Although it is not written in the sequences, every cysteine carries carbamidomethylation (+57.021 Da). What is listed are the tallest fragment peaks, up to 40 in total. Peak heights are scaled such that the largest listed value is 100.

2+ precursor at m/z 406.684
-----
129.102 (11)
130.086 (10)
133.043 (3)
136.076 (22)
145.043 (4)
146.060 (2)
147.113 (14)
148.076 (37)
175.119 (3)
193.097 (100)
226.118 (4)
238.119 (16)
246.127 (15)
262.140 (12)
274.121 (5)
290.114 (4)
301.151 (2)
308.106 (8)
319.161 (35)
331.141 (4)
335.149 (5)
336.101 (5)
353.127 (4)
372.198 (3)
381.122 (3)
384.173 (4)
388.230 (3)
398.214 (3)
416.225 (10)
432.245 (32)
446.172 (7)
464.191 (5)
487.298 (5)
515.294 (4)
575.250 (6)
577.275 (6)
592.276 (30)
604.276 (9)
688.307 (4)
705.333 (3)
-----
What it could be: unassigned
Neutral mass: 811.353 Da

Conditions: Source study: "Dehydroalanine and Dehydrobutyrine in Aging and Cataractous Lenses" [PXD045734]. Organism: Homo sapiens. The sample: material: lens fiber cells; extract: urea-insoluble fraction. Proteins were proteolysed with trypsin. Note that the data were acquired on Q Exactive with HCD fragmentation.